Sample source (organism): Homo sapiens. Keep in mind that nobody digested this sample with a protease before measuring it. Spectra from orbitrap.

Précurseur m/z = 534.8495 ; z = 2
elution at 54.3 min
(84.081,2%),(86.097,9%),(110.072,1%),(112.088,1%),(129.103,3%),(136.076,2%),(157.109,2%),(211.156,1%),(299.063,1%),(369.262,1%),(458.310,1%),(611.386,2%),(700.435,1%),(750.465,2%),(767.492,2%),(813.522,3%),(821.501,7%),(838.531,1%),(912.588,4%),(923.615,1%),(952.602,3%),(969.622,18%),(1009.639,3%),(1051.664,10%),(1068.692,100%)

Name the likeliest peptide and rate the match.
RVILERALV (near certain, 99%)

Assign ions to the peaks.
86.097 is Imm-L/I; 112.088 is Imm-R-NH3; 369.262 is b3; 458.310 is y4; 611.386 is b5; 700.435 is y6; 750.465 is b6-NH3; 767.492 is b6; 813.522 is y7; 821.501 is b7-NH3; 838.531 is b7; 912.588 is y8; 1068.692 is precursor

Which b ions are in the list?
b3, b5, b6 and b7.